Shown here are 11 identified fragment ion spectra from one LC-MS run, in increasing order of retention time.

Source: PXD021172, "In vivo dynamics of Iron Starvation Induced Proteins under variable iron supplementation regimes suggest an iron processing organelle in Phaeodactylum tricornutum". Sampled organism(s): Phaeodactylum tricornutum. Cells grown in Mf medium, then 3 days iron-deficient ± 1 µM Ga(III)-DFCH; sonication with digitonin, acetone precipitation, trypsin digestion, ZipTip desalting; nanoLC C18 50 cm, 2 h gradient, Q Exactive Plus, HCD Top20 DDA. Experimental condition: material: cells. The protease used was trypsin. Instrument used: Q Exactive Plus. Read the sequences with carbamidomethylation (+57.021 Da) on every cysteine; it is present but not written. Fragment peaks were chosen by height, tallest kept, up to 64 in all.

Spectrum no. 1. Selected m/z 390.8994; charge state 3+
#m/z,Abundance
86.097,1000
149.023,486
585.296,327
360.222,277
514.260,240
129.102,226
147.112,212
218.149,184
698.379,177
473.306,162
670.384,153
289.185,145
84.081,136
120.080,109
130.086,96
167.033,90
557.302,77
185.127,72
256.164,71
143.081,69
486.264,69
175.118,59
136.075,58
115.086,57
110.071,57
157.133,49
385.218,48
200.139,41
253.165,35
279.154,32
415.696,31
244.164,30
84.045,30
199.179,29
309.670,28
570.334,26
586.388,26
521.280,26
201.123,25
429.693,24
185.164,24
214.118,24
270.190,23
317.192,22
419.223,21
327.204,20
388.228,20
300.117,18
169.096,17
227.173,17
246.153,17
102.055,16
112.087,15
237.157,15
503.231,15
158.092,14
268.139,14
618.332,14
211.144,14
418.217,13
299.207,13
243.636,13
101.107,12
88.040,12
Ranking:
#1 IRDEALLAAAK | near certain, 99%
Elemental formula: C51H91N15O16
Calculated mass: 1169.6768 Da
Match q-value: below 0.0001
Taxon: Phaeodactylum tricornutum
Residues whose order the peaks leave open: I1-R2
Identified fragments: 84.045 is immonium E-H2O | 84.081 is immonium K-NH3 | 86.097 is immonium L/I | 88.040 is immonium D | 101.107 is immonium K | 102.055 is immonium E | 112.087 is immonium R-NH3 | 115.086 is internal-AA-CO | 129.102 is y1-H2O | 130.086 is y1-NH3 | 143.081 is internal-AA | 147.112 is y1 | 157.133 is internal-AL-CO | 185.127 is internal-AL | 199.179 is internal-LL-CO | 200.139 is y2-H2O | 201.123 is y2-NH3 | 214.118 is internal-AAA | 218.149 is y2 | 227.173 is internal-LL | 237.157 is y5^2 | 253.165 is b2-NH3 | 256.164 is internal-LAA | 270.190 is b2 | 289.185 is y3 | 360.222 is y4 | 385.218 is b3 | 473.306 is y5 | 486.264 is a4 | 514.260 is b4 | 557.302 is a5 | 585.296 is b5 | 586.388 is y6 | 670.384 is a6 | 698.379 is b6

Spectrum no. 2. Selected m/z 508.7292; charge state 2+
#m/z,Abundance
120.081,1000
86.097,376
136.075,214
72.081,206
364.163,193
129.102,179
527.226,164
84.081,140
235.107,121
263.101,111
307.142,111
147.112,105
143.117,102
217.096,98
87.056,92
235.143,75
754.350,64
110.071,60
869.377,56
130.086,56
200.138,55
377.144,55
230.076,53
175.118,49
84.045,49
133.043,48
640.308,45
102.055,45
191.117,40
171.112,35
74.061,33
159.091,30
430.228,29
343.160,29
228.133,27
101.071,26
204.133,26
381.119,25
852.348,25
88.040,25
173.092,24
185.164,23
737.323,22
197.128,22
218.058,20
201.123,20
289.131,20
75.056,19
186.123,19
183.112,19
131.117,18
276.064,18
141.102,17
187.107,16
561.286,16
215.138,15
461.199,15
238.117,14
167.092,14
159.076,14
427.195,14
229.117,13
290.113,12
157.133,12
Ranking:
#1 FDNLYGCK | near certain, 99%
Elemental formula: C45H65N11O14S
Calculated mass: 1015.4433 Da
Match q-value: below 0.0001
Taxon: Phaeodactylum tricornutum
Residues whose order the peaks leave open: none
Identified fragments: 84.081 is immonium K-NH3 | 86.097 is immonium L/I | 87.056 is immonium N | 88.040 is immonium D | 120.081 is immonium F | 129.102 is y1-H2O | 130.086 is y1-NH3 | 133.043 is immonium C(cam) | 136.075 is immonium Y | 147.112 is y1 | 200.138 is internal-NL-CO | 218.058 is internal-GC | 228.133 is internal-NL | 230.076 is internal-DN | 235.107 is a2 | 263.101 is b2 | 289.131 is y2-H2O | 290.113 is y2-NH3 | 307.142 is y2 | 343.160 is internal-DNL | 364.163 is y3 | 377.144 is b3 | 381.119 is internal-YGC | 527.226 is y4 | 640.308 is y5 | 737.323 is y6-NH3 | 754.350 is y6 | 869.377 is y7

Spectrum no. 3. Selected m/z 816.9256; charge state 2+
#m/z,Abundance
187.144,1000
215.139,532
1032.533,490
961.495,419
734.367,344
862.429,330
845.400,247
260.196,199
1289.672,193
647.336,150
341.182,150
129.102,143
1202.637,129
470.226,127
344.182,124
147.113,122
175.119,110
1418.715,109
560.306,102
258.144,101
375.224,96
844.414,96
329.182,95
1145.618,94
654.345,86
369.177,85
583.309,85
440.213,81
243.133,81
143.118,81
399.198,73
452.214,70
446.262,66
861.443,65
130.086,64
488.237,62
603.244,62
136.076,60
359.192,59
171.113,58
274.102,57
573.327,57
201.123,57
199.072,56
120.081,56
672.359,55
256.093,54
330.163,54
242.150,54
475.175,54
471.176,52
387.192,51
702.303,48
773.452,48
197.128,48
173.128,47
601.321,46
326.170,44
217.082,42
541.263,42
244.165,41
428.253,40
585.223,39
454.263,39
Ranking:
#1 TLESGLAVQSSNADLK | near certain, 99%
Elemental formula: C68H117N19O27
Calculated mass: 1631.8366 Da
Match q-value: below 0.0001
Taxon: Phaeodactylum tricornutum
Residues whose order the peaks leave open: T1-L2
Identified fragments: 129.102 is y1-H2O | 130.086 is y1-NH3 | 143.118 is internal-GL-CO | 147.113 is y1 | 171.113 is internal-GL | 187.144 is a2 | 197.128 is b2-H2O | 199.072 is internal-ES-H2O | 215.139 is b2 | 217.082 is internal-ES | 242.150 is internal-GLA | 243.133 is internal-LE | 256.093 is internal-ESG-H2O | 258.144 is internal-SGL | 260.196 is y2 | 274.102 is internal-ESG | 326.170 is b3-H2O | 329.182 is internal-SGLA | 344.182 is b3 | 375.224 is y3 | 428.253 is y4-H2O | 446.262 is y4 | 470.226 is b5-H2O | 488.237 is b5 | 560.306 is y5 | 573.327 is a6 | 583.309 is b6-H2O | 601.321 is b6 | 647.336 is y6 | 654.345 is b7-H2O | 672.359 is b7 | 734.367 is y7 | 844.414 is y8-H2O | 845.400 is y8-NH3 | 862.429 is y8 | 961.495 is y9 | 1032.533 is y10 | 1145.618 is y11 | 1202.637 is y12 | 1289.672 is y13 | 1418.715 is y14

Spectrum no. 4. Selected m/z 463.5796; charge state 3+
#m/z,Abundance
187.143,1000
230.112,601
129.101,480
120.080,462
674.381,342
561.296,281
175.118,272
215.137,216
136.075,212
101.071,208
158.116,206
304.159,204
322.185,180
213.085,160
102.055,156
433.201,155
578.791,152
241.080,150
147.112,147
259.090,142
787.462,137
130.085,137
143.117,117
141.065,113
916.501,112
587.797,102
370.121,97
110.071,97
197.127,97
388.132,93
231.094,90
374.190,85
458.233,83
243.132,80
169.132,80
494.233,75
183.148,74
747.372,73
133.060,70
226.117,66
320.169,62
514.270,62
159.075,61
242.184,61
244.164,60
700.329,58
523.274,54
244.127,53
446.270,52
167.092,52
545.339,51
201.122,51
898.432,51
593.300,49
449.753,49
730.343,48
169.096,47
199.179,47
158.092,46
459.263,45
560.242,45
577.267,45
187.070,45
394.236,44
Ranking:
#1 TLEEEILKEER | near certain, 99%
Elemental formula: C59H101N15O23
Calculated mass: 1387.7195 Da
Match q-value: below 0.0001
Taxon: Phaeodactylum tricornutum
Residues whose order the peaks leave open: T1-L2
Identified fragments: 102.055 is immonium E | 158.092 is y1-NH3 | 175.118 is y1 | 187.143 is a2 | 197.127 is b2-H2O | 215.137 is b2 | 304.159 is y2 | 370.121 is internal-EEE-H2O | 388.132 is internal-EEE | 394.236 is y6^2 | 433.201 is y3 | 449.753 is y7-H2O^2 | 514.270 is y8-H2O^2 | 523.274 is y8^2 | 561.296 is y4 | 578.791 is y9-H2O^2 | 587.797 is y9^2 | 674.381 is y5 | 787.462 is y6 | 916.501 is y7

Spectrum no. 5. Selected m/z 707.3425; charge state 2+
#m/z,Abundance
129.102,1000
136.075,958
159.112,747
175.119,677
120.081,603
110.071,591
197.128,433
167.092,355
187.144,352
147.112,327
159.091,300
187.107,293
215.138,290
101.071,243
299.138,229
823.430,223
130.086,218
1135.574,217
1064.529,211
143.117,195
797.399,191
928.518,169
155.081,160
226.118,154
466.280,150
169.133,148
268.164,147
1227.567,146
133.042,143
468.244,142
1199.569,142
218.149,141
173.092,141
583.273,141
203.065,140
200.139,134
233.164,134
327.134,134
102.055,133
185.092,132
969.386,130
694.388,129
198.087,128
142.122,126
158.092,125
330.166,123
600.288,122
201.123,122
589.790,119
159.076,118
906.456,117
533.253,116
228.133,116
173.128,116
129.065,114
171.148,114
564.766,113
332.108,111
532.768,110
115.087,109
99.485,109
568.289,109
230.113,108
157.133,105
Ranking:
#1 SVSDEVTLDYASK | very likely, 85%
Elemental formula: C60H96N14O25
Calculated mass: 1412.6671 Da
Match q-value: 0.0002
Taxon: Phaeodactylum tricornutum
Residues whose order the peaks leave open: S1-V2, S3-V6, T7-L8, Y10-S12
Identified fragments: 102.055 is immonium E | 129.102 is y1-H2O | 130.086 is y1-NH3 | 136.075 is immonium Y | 147.112 is y1 | 159.112 is a2 | 187.107 is b2 | 330.166 is internal-EVT | 332.108 is internal-SDE | 468.244 is y4 | 583.273 is y5 | 797.399 is y7 | 1227.567 is y11

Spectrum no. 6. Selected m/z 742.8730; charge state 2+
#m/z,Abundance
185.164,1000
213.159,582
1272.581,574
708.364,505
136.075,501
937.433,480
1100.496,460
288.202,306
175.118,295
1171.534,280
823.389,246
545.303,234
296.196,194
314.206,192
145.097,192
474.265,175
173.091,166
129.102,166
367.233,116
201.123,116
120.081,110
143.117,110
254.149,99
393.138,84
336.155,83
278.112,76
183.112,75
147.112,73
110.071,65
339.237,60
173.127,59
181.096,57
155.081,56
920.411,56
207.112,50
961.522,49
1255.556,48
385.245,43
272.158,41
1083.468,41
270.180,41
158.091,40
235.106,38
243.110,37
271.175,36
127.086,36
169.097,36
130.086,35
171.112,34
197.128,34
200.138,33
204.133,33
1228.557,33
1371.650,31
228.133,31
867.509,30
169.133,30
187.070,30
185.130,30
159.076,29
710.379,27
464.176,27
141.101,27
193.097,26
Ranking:
#1 IVTAYNDYAGEIR | near certain, 99%
Elemental formula: C66H101N17O22
Calculated mass: 1483.7307 Da
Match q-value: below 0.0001
Taxon: Phaeodactylum tricornutum
Residues whose order the peaks leave open: G10-E11
Identified fragments: 136.075 is immonium Y | 145.097 is internal-TA-CO | 155.081 is internal-TA-H2O | 158.091 is y1-NH3 | 159.076 is internal-GE-CO | 173.091 is internal-TA | 173.127 is internal-VT-CO | 175.118 is y1 | 183.112 is internal-VT-H2O | 185.164 is a2 | 187.070 is internal-GE | 201.123 is internal-VT | 207.112 is internal-AY-CO | 213.159 is b2 | 235.106 is internal-AY | 254.149 is internal-VTA-H2O | 271.175 is y2-NH3 | 272.158 is internal-VTA | 278.112 is internal-YN | 288.202 is y2 | 296.196 is b3-H2O | 314.206 is b3 | 336.155 is internal-TAY | 367.233 is b4-H2O | 385.245 is b4 | 393.138 is internal-YND | 464.176 is internal-AYND | 474.265 is y4 | 545.303 is y5 | 708.364 is y6 | 823.389 is y7 | 920.411 is y8-NH3 | 937.433 is y8 | 1083.468 is y9-NH3 | 1100.496 is y9 | 1171.534 is y10 | 1255.556 is y11-NH3 | 1272.581 is y11 | 1371.650 is y12

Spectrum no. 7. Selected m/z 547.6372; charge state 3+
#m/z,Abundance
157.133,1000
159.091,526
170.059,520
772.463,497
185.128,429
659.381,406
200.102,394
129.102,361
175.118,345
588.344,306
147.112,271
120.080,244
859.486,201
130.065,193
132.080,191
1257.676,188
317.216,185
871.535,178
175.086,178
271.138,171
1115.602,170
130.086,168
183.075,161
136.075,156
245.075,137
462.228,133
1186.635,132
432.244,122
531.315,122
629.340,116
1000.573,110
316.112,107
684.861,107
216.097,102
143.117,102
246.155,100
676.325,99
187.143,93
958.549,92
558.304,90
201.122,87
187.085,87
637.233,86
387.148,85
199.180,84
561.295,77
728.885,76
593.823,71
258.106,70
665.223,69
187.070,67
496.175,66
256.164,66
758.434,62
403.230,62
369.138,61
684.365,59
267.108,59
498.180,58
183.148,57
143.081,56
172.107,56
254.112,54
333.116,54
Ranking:
#1 AIAQAADEVLAGKLDR | near certain, 99%
Elemental formula: C70H121N21O24
Calculated mass: 1639.8893 Da
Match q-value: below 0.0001
Taxon: Phaeodactylum tricornutum
Residues whose order the peaks leave open: A1-I2, G12-K13, L14-D15
Identified fragments: 143.081 is internal-AA | 157.133 is a2 | 172.107 is internal-AQ-CO | 175.118 is y1 | 185.128 is b2 | 187.070 is internal-AD | 200.102 is internal-AQ | 245.075 is internal-DE | 256.164 is b3 | 258.106 is internal-AAD | 271.138 is internal-AQA | 316.112 is internal-ADE | 387.148 is internal-AADE | 403.230 is y3 | 558.304 is y10^2 | 588.344 is y5 | 593.823 is y11^2 | 629.340 is y12^2 | 659.381 is y6 | 684.365 is y13-H2O^2 | 684.861 is y13-NH3^2 | 728.885 is y14^2 | 772.463 is y7 | 871.535 is y8 | 1000.573 is y9 | 1115.602 is y10 | 1186.635 is y11 | 1257.676 is y12
Likely interfering peptide: WNDEHVTNLVDGIK/3 at m/z 547.27, with 147.112 is y1 | 317.216 is y3 | 432.244 is y4 | 531.315 is y5 | 758.434 is y7 | 859.486 is y8 | 958.549 is y9

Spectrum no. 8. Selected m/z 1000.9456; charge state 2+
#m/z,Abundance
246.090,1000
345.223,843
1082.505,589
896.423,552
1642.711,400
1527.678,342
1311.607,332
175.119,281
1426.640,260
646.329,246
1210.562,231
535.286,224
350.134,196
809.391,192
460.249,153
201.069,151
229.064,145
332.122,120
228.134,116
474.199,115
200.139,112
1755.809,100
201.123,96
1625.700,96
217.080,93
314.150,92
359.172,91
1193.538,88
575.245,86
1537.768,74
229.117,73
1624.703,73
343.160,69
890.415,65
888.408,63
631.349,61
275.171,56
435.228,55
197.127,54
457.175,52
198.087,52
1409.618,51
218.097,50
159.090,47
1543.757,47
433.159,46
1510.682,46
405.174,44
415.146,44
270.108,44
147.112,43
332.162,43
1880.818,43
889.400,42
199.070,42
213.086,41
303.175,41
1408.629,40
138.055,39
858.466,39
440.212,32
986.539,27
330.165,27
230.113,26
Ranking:
#1 MNIDTDTQWSYWDGLR | near certain, 99%
Elemental formula: C88H125N23O29S
Calculated mass: 1999.8734 Da
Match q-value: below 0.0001
Taxon: Phaeodactylum tricornutum
Residues whose order the peaks leave open: M1-N2, G14-L15
Identified fragments: 159.090 is immonium W | 175.119 is y1 | 199.070 is internal-DT-H2O | 200.139 is internal-NI-CO | 201.123 is internal-ID-CO | 217.080 is internal-DT | 218.097 is a2 | 228.134 is internal-NI | 229.064 is b2-NH3 | 229.117 is internal-ID | 230.113 is internal-TQ | 246.090 is b2 | 330.165 is internal-IDT | 343.160 is internal-NID | 345.223 is y3 | 359.172 is b3 | 457.175 is b4-NH3 | 460.249 is y4 | 474.199 is b4 | 575.245 is b5 | 646.329 is y5 | 809.391 is y6 | 896.423 is y7 | 1082.505 is y8 | 1193.538 is y9-NH3 | 1210.562 is y9 | 1311.607 is y10 | 1408.629 is y11-H2O | 1409.618 is y11-NH3 | 1426.640 is y11 | 1527.678 is y12 | 1624.703 is y13-H2O | 1625.700 is y13-H2O iso1 | 1642.711 is y13 | 1755.809 is y14

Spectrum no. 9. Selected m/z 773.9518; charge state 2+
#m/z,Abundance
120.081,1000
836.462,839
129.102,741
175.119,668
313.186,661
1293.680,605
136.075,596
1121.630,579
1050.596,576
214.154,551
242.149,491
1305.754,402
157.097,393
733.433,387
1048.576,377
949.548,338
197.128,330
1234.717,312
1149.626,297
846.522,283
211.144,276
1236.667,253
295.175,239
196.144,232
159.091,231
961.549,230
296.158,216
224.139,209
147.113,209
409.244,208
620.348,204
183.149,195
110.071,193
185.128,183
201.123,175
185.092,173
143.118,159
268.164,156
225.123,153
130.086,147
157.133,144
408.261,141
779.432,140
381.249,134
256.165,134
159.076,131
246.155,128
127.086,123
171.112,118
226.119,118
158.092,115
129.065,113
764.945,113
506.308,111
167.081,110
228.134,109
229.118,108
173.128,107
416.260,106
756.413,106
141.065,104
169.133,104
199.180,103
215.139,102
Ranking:
#1 QLALATIGSYIQLR | near certain, 99%
Elemental formula: C70H119N19O20
Calculated mass: 1545.8879 Da
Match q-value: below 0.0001
Taxon: Phaeodactylum tricornutum
Residues whose order the peaks leave open: Q1-L2, S9-I11, Q12-L13
Identified fragments: 136.075 is immonium Y | 143.118 is internal-IG-CO | 157.133 is internal-LA-CO | 158.092 is y1-NH3 | 171.112 is internal-IG | 175.119 is y1 | 185.128 is internal-LA | 197.128 is internal-TI-H2O | 214.154 is a2 | 215.139 is internal-TI | 224.139 is b2-H2O | 225.123 is b2-NH3 | 242.149 is b2 | 256.165 is internal-ALA | 295.175 is b3-H2O | 296.158 is b3-NH3 | 313.186 is b3 | 408.261 is b4-H2O | 409.244 is b4-NH3 | 416.260 is y3 | 764.945 is precursor-H2O^2 | 779.432 is y6 | 836.462 is y7 | 949.548 is y8 | 1050.596 is y9 | 1121.630 is y10 | 1234.717 is y11 | 1305.754 is y12

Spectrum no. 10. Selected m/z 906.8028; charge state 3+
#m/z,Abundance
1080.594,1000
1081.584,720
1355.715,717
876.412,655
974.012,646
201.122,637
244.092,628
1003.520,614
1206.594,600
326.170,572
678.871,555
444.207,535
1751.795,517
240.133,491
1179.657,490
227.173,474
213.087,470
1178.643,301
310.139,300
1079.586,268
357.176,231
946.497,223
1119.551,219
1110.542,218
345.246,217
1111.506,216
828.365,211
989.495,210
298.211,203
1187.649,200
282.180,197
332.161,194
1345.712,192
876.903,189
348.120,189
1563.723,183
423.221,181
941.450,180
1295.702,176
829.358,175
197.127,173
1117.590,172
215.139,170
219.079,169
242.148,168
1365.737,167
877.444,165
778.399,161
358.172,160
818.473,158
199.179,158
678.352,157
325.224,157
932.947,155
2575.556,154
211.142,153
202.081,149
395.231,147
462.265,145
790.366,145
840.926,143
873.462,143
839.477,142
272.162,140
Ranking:
#1 M(ox)AEYGFLLPDPLPAALGCDVAGVVVK | very likely, 90%
Elemental formula: C124H196N28O36S2
Calculated mass: 2717.3808 Da
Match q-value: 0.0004
Taxon: Phaeodactylum tricornutum
Residues whose order the peaks leave open: M1-A2, Y4-L7, P9-L12, P13-A14, A15-L16, C18-V23, V24-K26
Identified fragments: 219.079 is b2 | 345.246 is y3 | 348.120 is b3 | 828.365 is b7 | 877.444 is b8-CH4SO | 941.450 is b8 | 946.497 is y9 | 1003.520 is y10 | 1187.649 is y12 | 1355.715 is y14

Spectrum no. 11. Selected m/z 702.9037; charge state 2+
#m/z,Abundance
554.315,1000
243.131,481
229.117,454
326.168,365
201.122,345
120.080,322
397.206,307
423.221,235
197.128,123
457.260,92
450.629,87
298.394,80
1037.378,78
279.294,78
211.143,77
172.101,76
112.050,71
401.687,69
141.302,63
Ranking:
#1 DLIPLDALPPVEL | very likely, 90%
Elemental formula: C66H109N13O20
Calculated mass: 1403.7912 Da
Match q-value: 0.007
Taxon: Phaeodactylum tricornutum
Residues whose order the peaks leave open: D1-L2, I3-L8, P10-L13
Identified fragments: 197.128 is internal-PV | 201.122 is a2 | 211.143 is internal-IP | 229.117 is b2 | 243.131 is y2-H2O | 326.168 is internal-PLD | 397.206 is internal-PLDA | 423.221 is internal-PPVE | 457.260 is y4 | 554.315 is y5